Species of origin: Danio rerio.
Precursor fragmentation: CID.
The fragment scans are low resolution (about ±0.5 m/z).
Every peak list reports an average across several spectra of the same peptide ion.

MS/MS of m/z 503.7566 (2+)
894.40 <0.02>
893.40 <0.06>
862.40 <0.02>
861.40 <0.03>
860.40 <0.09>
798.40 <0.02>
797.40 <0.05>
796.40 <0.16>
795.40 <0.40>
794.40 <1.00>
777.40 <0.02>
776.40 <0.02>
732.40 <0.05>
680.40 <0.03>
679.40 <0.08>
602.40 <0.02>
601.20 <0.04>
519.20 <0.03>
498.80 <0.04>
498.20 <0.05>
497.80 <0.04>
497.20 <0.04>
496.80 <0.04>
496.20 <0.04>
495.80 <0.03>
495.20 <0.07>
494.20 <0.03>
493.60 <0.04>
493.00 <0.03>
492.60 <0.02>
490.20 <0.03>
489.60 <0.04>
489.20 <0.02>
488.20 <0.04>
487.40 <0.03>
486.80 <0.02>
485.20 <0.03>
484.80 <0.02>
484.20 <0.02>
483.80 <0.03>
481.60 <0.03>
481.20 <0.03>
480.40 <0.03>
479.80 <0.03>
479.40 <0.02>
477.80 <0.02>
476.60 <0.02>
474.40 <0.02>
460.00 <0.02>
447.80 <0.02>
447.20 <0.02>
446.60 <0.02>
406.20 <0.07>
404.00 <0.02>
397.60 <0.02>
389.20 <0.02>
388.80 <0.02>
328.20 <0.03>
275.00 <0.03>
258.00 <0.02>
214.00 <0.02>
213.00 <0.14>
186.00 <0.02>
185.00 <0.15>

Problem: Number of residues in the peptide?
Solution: The peptide is 8 residues long.

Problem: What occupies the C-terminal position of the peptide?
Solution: Lysine [K].

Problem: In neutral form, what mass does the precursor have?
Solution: 1005.499 Da, from (m/z − 1.00728) × 2.

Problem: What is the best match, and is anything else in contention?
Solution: IVDC[Carbamidomethyl]LMQK 99%

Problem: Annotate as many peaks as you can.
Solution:
406.20 → y3 +MQK
519.20 → y4 +L
679.40 → y5 +C[Carbamidomethyl]
794.40 → y6 +D
893.40 → y7 +V
213.00 → b2 +IV
328.20 → b3 +D
488.20 → b4 +C[Carbamidomethyl]
601.20 → b5 +L
732.40 → b6 +M
860.40 → b7 +Q
777.40 → y6-NH3
185.00 → a2
680.40 → y5 isotope
795.40 → y6 isotope
861.40 → b7 isotope
894.40 → y7 isotope

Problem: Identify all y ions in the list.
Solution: y3, y4, y5, y6 and y7.